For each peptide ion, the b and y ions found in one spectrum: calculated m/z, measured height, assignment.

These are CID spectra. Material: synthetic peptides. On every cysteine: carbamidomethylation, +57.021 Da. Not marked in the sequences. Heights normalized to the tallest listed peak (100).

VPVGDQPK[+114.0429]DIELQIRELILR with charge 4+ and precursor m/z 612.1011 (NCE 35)
197.128 ... 3.0 "b2"
296.197 ... 2.0 "b3"
400.261 ... 2.0 "y6^2"
401.287 ... 2.0 "y3"
456.803 ... 3.0 "y7^2"
465.961 ... 2.0 "y11^3"
468.245 ... 13.0 "b5"
514.371 ... 1.0 "y4"
520.832 ... 6.0 "y8^2"
525.764 ... 6.0 "b9^2"
577.374 ... 29.0 "y9^2"
582.306 ... 2.0 "b10^2"
585.016 ... 2.0 "y13^3"
596.304 ... 13.0 "b6"
617.367 ... 22.0 "y14^3"
641.896 ... 25.0 "y10^2"
646.828 ... 2.0 "b11^2"
660.053 ... 7.0 "y15^3"
693.357 ... 2.0 "b7"
698.438 ... 24.0 "y11^2"
703.370 ... 1.0 "b12^2"
717.402 ... 12.0 "y17^3"
750.425 ... 100.0 "y18^3"
755.951 ... 52.0 "y12^2"
757.762 ... 1.0 "b19^3"
782.776 ... 75.0 "y19^3"
877.020 ... 6.0 "y13^2"
925.547 ... 6.0 "y14^2"
989.576 ... 1.0 "y15^2"
1075.600 ... 1.0 "y17^2"

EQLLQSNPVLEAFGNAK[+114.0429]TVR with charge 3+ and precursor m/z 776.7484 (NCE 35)
258.108 ... 2.0 "b2"
274.187 ... 1.0 "y2"
344.709 ... 2.0 "y5^2"
371.193 ... 4.0 "b3"
375.235 ... 3.0 "y3"
484.277 ... 3.0 "b4"
503.775 ... 2.0 "y8^2"
539.294 ... 3.0 "y9^2"
603.815 ... 4.0 "y10^2"
612.335 ... 3.0 "b5"
617.373 ... 6.0 "y4"
660.357 ... 2.0 "y11^2"
688.410 ... 2.0 "y5"
699.367 ... 2.0 "b6"
709.891 ... 2.0 "y12^2"
758.418 ... 25.0 "y13^2"
802.453 ... 3.0 "y6"
813.410 ... 1.0 "b7"
815.439 ... 9.0 "y14^2"
858.955 ... 62.0 "y15^2"
859.474 ... 100.0 "y7"
910.463 ... 1.0 "b8"
922.984 ... 32.0 "y16^2"
977.505 ... 2.0 "b17^2"
979.526 ... 17.0 "y17^2"
1006.543 ... 4.0 "y8"
1009.531 ... 2.0 "b9"
1028.029 ... 3.0 "b18^2"
1036.068 ... 23.0 "y18^2"
1077.580 ... 4.0 "y9"
1122.615 ... 1.0 "b10"
1206.623 ... 2.0 "y10"
1319.707 ... 2.0 "y11"

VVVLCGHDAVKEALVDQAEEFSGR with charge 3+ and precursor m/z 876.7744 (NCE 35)
298.213 ... 5.4 "b3"
319.172 ... 5.4 "y3"
362.667 ... 5.4 "y6^2"
383.207 ... 5.4 "b7^2"
398.185 ... 2.7 "y7^2"
440.721 ... 5.4 "b8^2"
462.215 ... 5.4 "y8^2"
466.241 ... 21.6 "y4"
519.728 ... 5.4 "y9^2"
525.774 ... 5.4 "b10^2"
569.262 ... 5.4 "y10^2"
571.327 ... 13.5 "b5"
589.821 ... 2.7 "b11^2"
595.283 ... 24.3 "y5"
625.804 ... 8.1 "y11^2"
628.349 ... 10.8 "b6"
654.342 ... 16.2 "b12^2"
661.323 ... 5.4 "y12^2"
689.861 ... 40.6 "b13^2"
724.326 ... 37.8 "y6"
725.844 ... 16.2 "y13^2"
746.403 ... 27.0 "b14^2"
765.408 ... 18.9 "b7"
789.892 ... 8.1 "y14^2"
795.363 ... 89.2 "y7"
839.426 ... 16.2 "y15^2"
853.451 ... 40.6 "b16^2"
917.480 ... 18.9 "b17^2"
923.422 ... 48.7 "y8"
932.458 ... 10.8 "y17^2"
951.472 ... 24.3 "b9"
952.999 ... 18.9 "b18^2"
1000.987 ... 18.9 "y18^2"
1017.520 ... 21.6 "b19^2"
1029.498 ... 35.1 "y19^2"
1038.449 ... 100.0 "y9"
1050.540 ... 81.1 "b10"
1082.041 ... 21.6 "b20^2"
1109.513 ... 40.6 "y20^2"
1137.517 ... 70.3 "y10"
1155.575 ... 21.6 "b21^2"
1166.055 ... 16.2 "y21^2"
1178.635 ... 18.9 "b11"
1199.091 ... 8.1 "b22^2"
1215.589 ... 27.0 "y22^2"
1227.602 ... 13.5 "b23^2"
1250.601 ... 21.6 "y11"
1265.124 ... 2.7 "y23^2"
1321.638 ... 13.5 "y12"
1378.715 ... 5.4 "b13"
1450.681 ... 10.8 "y13"
1491.799 ... 10.8 "b14"
1578.776 ... 5.4 "y14"

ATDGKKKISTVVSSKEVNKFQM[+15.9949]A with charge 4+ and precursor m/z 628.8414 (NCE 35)
201.115 ... 2.6 "b6^3"
237.090 ... 7.7 "y2"
288.119 ... 5.1 "b3"
301.169 ... 2.6 "b6^2"
345.140 ... 2.6 "b4"
365.149 ... 15.4 "y3"
421.758 ... 25.6 "b8^2"
427.215 ... 2.6 "y7^2"
439.258 ... 2.6 "b13^3"
461.903 ... 2.6 "y12^3"
465.274 ... 17.9 "b9^2"
473.235 ... 5.1 "b5"
491.737 ... 2.6 "y8^2"
494.926 ... 5.1 "y13^3"
510.967 ... 5.1 "b15^3"
512.217 ... 10.3 "y4"
515.798 ... 17.9 "b10^2"
528.608 ... 7.7 "y14^3"
553.981 ... 15.4 "b16^3"
555.784 ... 10.3 "y9^2"
557.619 ... 30.8 "y15^3"
565.332 ... 87.2 "b11^2"
587.004 ... 28.2 "b17^3"
595.313 ... 23.1 "y16^3"
599.300 ... 84.6 "y10^2"
601.330 ... 41.0 "b6"
614.867 ... 48.7 "b12^2"
638.012 ... 5.1 "y17^3"
640.312 ... 10.3 "y5"
642.816 ... 28.2 "y11^2"
658.383 ... 12.8 "b13^2"
667.716 ... 12.8 "b19^3"
680.710 ... 20.5 "y18^3"
692.350 ... 100.0 "y12^2"
701.899 ... 28.2 "b14^2"
716.739 ... 17.9 "b20^3"
723.408 ... 7.7 "y19^3"
729.425 ... 15.4 "b7"
741.885 ... 20.5 "y13^2"
742.416 ... 51.3 "y20^3"
754.355 ... 48.7 "y6"
759.425 ... 38.5 "b21^3"
765.946 ... 38.5 "b15^2"
780.758 ... 23.1 "y21^3"
792.409 ... 41.0 "y14^2"
808.437 ... 12.8 "b22^3"
814.440 ... 20.5 "y22^3"
830.467 ... 10.3 "b16^2"
835.925 ... 46.1 "y15^2"
842.509 ... 17.9 "b8"
853.424 ... 25.6 "y7"
880.002 ... 5.1 "b17^2"
892.467 ... 17.9 "y16^2"
929.541 ... 2.6 "b9"
937.023 ... 2.6 "b18^2"
956.514 ... 5.1 "y17^2"
982.466 ... 17.9 "y8"
1030.589 ... 2.6 "b10"

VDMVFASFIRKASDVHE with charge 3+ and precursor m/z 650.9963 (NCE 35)
215.103 ... 2.0 "b2"
285.119 ... 3.0 "y2"
346.143 ... 8.0 "b3"
384.188 ... 12.0 "y3"
445.212 ... 3.0 "b4"
471.244 ... 3.0 "y8^2"
527.786 ... 3.0 "y9^2"
583.805 ... 2.0 "b10^2"
586.247 ... 3.0 "y5"
592.280 ... 2.0 "b5"
601.320 ... 10.0 "y10^2"
644.836 ... 2.0 "y11^2"
657.284 ... 1.0 "y6"
680.354 ... 27.0 "y12^2"
683.371 ... 2.0 "b12^2"
750.349 ... 1.0 "b7"
753.889 ... 100.0 "y13^2"
784.401 ... 37.0 "b14^2"
785.379 ... 17.0 "y7"
803.423 ... 38.0 "y14^2"
833.935 ... 2.0 "b15^2"
868.943 ... 44.0 "y15^2"
897.417 ... 1.0 "b8"
902.464 ... 9.0 "b16^2"
926.457 ... 24.0 "y16^2"

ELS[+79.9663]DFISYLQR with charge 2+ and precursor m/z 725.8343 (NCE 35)
243.134 ... 37.7 "b2"
303.178 ... 95.7 "y2"
333.682 ... 4.3 "y5^2"
390.224 ... 5.8 "y6^2"
410.132 ... 11.6 "b3"
416.262 ... 94.2 "y3"
463.758 ... 5.8 "y7^2"
521.272 ... 5.8 "y8^2"
525.159 ... 8.7 "b4"
579.325 ... 66.7 "y4"
604.771 ... 100.0 "y9^2"
661.313 ... 27.5 "y10^2"
666.357 ... 24.6 "y5"
672.228 ... 18.8 "b5"
779.441 ... 8.7 "y6"
872.344 ... 1.4 "b7"
926.509 ... 4.3 "y7"
1035.407 ... 5.8 "b8"
1041.536 ... 2.9 "y8"
1148.491 ... 5.8 "b9"
1208.535 ... 73.9 "y9"
1276.550 ... 13.0 "b10"

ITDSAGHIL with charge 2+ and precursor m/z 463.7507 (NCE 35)
215.139 ... 34.0 "b2"
245.186 ... 2.0 "y2"
330.166 ... 6.0 "b3"
341.661 ... 2.0 "b7^2"
356.685 ... 3.0 "y7^2"
382.245 ... 2.0 "y3"
398.203 ... 18.0 "b8^2"
407.209 ... 12.0 "y8^2"
417.198 ... 7.0 "b4"
439.266 ... 24.0 "y4"
488.235 ... 8.0 "b5"
510.303 ... 12.0 "y5"
597.336 ... 18.0 "y6"
682.315 ... 5.0 "b7"
712.362 ... 100.0 "y7"
795.400 ... 9.0 "b8"
813.410 ... 21.0 "y8"

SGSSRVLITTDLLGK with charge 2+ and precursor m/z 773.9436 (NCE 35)
317.218 ... 19.0 "y3"
319.125 ... 1.0 "b4"
400.735 ... 2.0 "b8^2"
430.302 ... 35.0 "y4"
451.259 ... 3.0 "b9^2"
475.226 ... 8.0 "b5"
487.300 ... 1.0 "y9^2"
536.834 ... 2.0 "y10^2"
545.329 ... 11.0 "y5"
559.296 ... 17.0 "b11^2"
574.294 ... 7.0 "b6"
614.885 ... 5.0 "y11^2"
615.838 ... 12.0 "b12^2"
646.377 ... 13.0 "y6"
658.401 ... 6.0 "y12^2"
672.380 ... 18.0 "b13^2"
687.378 ... 23.0 "b7"
700.891 ... 3.0 "b14^2"
701.917 ... 9.0 "y13^2"
730.428 ... 8.0 "y14^2"
747.425 ... 38.0 "y7"
800.462 ... 50.0 "b8"
860.509 ... 13.0 "y8"
901.510 ... 12.0 "b9"
973.593 ... 7.0 "y9"
1002.558 ... 7.0 "b10"
1072.661 ... 8.0 "y10"
1117.585 ... 100.0 "b11"
1228.762 ... 1.0 "y11"
1230.669 ... 44.0 "b12"
1315.794 ... 9.0 "y12"
1343.753 ... 88.0 "b13"
1400.774 ... 22.0 "b14"

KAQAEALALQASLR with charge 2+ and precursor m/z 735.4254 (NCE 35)
288.203 ... 3.0 "y2"
328.198 ... 4.0 "b3"
356.703 ... 2.0 "b7^2"
375.235 ... 9.0 "y3"
399.235 ... 7.0 "b4"
446.272 ... 23.0 "y4"
512.793 ... 3.0 "b10^2"
528.278 ... 16.0 "b5"
571.830 ... 2.0 "y11^2"
574.331 ... 38.0 "y5"
599.315 ... 17.0 "b6"
635.859 ... 2.0 "y12^2"
671.378 ... 5.0 "y13^2"
687.415 ... 61.0 "y6"
712.399 ... 34.0 "b7"
758.452 ... 100.0 "y7"
783.436 ... 27.0 "b8"
871.536 ... 70.0 "y8"
896.520 ... 22.0 "b9"
942.573 ... 82.0 "y9"
1024.579 ... 13.0 "b10"
1071.616 ... 54.0 "y10"
1095.616 ... 9.0 "b11"
1142.653 ... 53.0 "y11"
1182.648 ... 3.0 "b12"
1270.711 ... 20.0 "y12"
1295.732 ... 5.0 "b13"
1341.749 ... 29.0 "y13"

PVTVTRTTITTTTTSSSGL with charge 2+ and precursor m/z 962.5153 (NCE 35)
450.219 ... 17.0 "y5"
485.290 ... 3.0 "b9^2"
498.292 ... 4.0 "b5"
551.267 ... 33.0 "y6"
652.315 ... 28.0 "y7"
654.393 ... 33.0 "b6"
687.385 ... 14.0 "b13^2"
713.873 ... 3.0 "y14^2"
737.909 ... 7.0 "b14^2"
753.362 ... 76.0 "y8"
755.441 ... 47.0 "b7"
764.397 ... 15.0 "y15^2"
781.425 ... 14.0 "b15^2"
813.931 ... 17.0 "y16^2"
824.941 ... 22.0 "b16^2"
854.410 ... 56.0 "y9"
856.489 ... 69.0 "b8"
864.455 ... 25.0 "y17^2"
868.457 ... 26.0 "b17^2"
896.968 ... 25.0 "b18^2"
913.989 ... 23.0 "y18^2"
955.458 ... 7.0 "y10"
969.573 ... 100.0 "b9"
1068.542 ... 17.0 "y11"
1070.620 ... 99.0 "b10"
1169.590 ... 7.0 "y12"
1171.668 ... 75.0 "b11"
1270.637 ... 13.0 "y13"
1272.716 ... 49.0 "b12"
1373.763 ... 59.0 "b13"
1426.738 ... 16.0 "y14"
1474.811 ... 46.0 "b14"
1527.786 ... 12.0 "y15"
1561.843 ... 35.0 "b15"
1626.854 ... 10.0 "y16"
1735.907 ... 3.0 "b17"
1826.971 ... 3.0 "y18"

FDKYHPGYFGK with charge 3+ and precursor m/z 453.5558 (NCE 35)
257.637 ... 1.0 "y4^2"
263.103 ... 5.0 "b2"
286.147 ... 2.0 "y5^2"
334.674 ... 100.0 "y6^2"
346.164 ... 10.0 "b5^2"
351.203 ... 2.0 "y3"
391.198 ... 2.0 "b3"
394.690 ... 37.0 "b6^2"
423.201 ... 4.0 "b7^2"
484.735 ... 6.0 "y8^2"
504.732 ... 2.0 "b8^2"
514.266 ... 4.0 "y4"
548.782 ... 23.0 "y9^2"
554.261 ... 3.0 "b4"
571.287 ... 11.0 "y5"
578.267 ... 5.0 "b9^2"
606.296 ... 25.0 "y10^2"
668.340 ... 16.0 "y6"
691.320 ... 32.0 "b5"
788.373 ... 2.0 "b6"
805.399 ... 1.0 "y7"

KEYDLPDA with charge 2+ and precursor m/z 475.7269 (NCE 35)
205.082 ... 2.0 "y2"
258.145 ... 1.0 "b2"
302.135 ... 85.0 "y3"
373.690 ... 10.0 "b6^2"
415.219 ... 6.0 "y4"
421.208 ... 6.0 "b3"
431.203 ... 14.0 "b7^2"
530.246 ... 3.0 "y5"
536.235 ... 6.0 "b4"
649.319 ... 100.0 "b5"
693.309 ... 3.0 "y6"
746.372 ... 4.0 "b6"
861.399 ... 18.0 "b7"